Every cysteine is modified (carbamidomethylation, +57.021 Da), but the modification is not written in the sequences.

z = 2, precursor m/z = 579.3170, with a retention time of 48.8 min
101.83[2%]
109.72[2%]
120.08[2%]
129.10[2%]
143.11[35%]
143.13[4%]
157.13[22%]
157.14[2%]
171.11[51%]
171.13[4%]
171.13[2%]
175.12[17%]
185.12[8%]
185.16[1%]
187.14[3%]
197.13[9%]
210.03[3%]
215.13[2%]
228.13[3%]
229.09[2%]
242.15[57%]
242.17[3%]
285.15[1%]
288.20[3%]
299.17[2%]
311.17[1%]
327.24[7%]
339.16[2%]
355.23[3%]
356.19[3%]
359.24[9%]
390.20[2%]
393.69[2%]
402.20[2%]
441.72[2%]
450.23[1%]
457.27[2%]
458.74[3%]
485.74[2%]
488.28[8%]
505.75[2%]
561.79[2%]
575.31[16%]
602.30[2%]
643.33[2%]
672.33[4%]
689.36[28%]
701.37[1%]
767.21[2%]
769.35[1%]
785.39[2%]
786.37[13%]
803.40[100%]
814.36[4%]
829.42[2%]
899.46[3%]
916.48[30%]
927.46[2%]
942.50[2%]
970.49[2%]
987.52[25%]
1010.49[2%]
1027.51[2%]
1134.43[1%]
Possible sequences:
  GLAINNSEAIR (very strong)
Mods: none | Chemical formula: C48H84N16O17 | Precursor error: -0.5 ppm | Explained intensity: 62% | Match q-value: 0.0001 | Measured neutral mass: 1156.619 Da
Fragment matches:
ion	m/z
y1	175.12
b3	242.15
y2	288.20
int(AIN)	299.17
a4	327.24
b4	355.23
y3	359.24
y7-NH3^2+	393.69
y7^2+	402.20
y8-NH3^2+	450.23
y8^2+	458.74
y4	488.28
y5	575.31
y6-NH3	672.33
y6	689.36
y7-H2O	785.39
y7-NH3	786.37
y7	803.40
y8-NH3	899.46
y8	916.48
y9-NH3	970.49
y9	987.52

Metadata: The analysed material came from Marchantia polymorpha. Conditions of this sample: run type: fraction series; material: thallus with rhizoids; pooled conditions: Tak-1, Tak-2, Mpfer-1, Mpmri-1; extract: strong cation exchange fractionation; fraction: SCX fraction 7. Proteins were digested with trypsin. Tandem mass spectra were obtained on Q Exactive Plus by means of HCD fragmentation.